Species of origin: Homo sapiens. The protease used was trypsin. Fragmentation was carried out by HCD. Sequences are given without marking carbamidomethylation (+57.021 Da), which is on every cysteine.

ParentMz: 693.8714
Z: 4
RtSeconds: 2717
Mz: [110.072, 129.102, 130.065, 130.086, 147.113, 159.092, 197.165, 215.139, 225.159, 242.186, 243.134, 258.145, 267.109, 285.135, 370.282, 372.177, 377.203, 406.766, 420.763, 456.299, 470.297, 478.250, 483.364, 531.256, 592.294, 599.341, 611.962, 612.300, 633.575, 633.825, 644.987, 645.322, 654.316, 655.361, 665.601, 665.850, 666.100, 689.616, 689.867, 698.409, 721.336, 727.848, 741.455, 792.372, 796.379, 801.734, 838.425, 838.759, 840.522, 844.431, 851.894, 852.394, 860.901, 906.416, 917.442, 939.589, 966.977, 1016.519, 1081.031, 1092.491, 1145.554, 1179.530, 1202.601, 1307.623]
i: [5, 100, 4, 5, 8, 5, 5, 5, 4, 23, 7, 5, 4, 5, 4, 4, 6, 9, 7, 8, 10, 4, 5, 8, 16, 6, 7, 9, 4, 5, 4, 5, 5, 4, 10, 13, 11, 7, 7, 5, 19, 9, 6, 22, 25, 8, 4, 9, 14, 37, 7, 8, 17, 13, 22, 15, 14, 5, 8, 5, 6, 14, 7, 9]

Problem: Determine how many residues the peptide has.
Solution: Length: 23 residues.

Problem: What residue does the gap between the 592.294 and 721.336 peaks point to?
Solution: With a residue mass of 129.043, glutamate (E) matches the gap of 129.042.

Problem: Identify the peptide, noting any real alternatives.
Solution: LKKLEEVVIEHFKSWNAENTTEK [firm, 99%]

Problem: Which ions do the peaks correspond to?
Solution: {"147.11": "y(1)", "377.20": "y(3)", "478.25": "y(4)", "592.29": "y(5)", "721.34": "y(6)", "792.37": "y(7)", "906.42": "y(8)", "1092.49": "y(9)", "1179.53": "y(10)", "1307.62": "y(11)", "654.32": "y(11) 2+", "727.85": "y(12) 2+", "796.38": "y(13) 2+", "531.26": "y(13) 3+", "860.90": "y(14) 2+", "917.44": "y(15) 2+", "611.96": "y(15) 3+", "966.98": "y(16) 2+", "644.99": "y(16) 3+", "1016.52": "y(17) 2+", "1081.03": "y(18) 2+", "1145.55": "y(19) 2+", "801.73": "y(20) 3+", "844.43": "y(21) 3+", "633.58": "y(21) 4+", "665.60": "y(22) 4+", "242.19": "b(2)", "370.28": "b(3)", "483.36": "b(4)", "741.46": "b(6)", "840.52": "b(7)", "420.76": "b(7) 2+", "939.59": "b(8)", "470.30": "b(8) 2+", "129.10": "y(1)-H2O", "130.09": "y(1)-NH3", "258.15": "y(2)-H2O", "851.89": "y(14)-H2O 2+", "852.39": "y(14)-NH3 2+", "225.16": "b(2)-NH3", "689.62": "parent-NH3 4+", "215.14": "int. LE-CO", "243.13": "int. LE", "267.11": "int. EH", "285.14": "int. HF", "372.18": "int. LEE", "110.07": "imm(H)", "159.09": "imm(W)", "612.30": "y(15) 3+ iso1", "633.83": "y(21) 4+ iso1", "645.32": "y(16) 3+ iso1", "665.85": "y(22) 4+ iso1", "666.10": "y(22) 4+ iso2", "689.87": "parent-NH3 4+ iso1"}